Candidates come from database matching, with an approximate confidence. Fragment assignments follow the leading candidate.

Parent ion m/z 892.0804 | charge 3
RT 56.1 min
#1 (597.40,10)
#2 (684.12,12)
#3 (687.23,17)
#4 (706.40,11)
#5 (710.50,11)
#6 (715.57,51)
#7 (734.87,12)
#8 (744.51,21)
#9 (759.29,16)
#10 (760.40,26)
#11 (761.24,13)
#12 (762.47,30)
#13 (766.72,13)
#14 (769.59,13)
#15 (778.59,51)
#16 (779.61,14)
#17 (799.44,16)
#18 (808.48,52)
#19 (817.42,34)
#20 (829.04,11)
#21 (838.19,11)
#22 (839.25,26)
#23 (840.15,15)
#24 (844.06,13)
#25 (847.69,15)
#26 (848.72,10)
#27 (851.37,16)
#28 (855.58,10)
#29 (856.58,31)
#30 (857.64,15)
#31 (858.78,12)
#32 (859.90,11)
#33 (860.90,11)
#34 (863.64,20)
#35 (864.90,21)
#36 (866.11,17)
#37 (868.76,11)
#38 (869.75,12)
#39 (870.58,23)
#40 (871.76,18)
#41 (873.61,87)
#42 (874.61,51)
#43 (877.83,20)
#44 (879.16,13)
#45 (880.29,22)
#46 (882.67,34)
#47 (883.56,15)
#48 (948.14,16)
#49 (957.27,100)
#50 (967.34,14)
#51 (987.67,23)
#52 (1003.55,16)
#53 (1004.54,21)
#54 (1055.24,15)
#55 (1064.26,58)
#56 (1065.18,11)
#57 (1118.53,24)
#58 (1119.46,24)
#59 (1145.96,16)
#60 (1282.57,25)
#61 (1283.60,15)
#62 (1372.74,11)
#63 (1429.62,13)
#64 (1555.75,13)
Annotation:
y6	760.40
y7	817.42
y9	987.67
y13	1372.74
y13^2	687.23
y14	1429.62
y14^2	715.57
y16^2	808.48
y17^2	844.06
y19^2	957.27
y21^2	1064.26
y22^2	1145.96
b7	762.47
b7-H2O	744.51
y7-H2O or y16-H2O^2	799.44
y6 iso1	761.24
Interpretation: AELAYTLEPAGEGPGGC(pam)GLGTEEEPR
Estimated confidence: speculative
Alternative assignments: n/a

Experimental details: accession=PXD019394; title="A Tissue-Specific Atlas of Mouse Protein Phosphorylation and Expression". Species sampled: Mus musculus. Sample details: run type: fraction series; material: brain; extract: whole proteome, in-gel tryptic digest; fraction: 4. Proteolysis: trypsin. Instrument: LTQ Orbitrap (fragmentation by CID). Fragment tolerance: 0.5 m/z.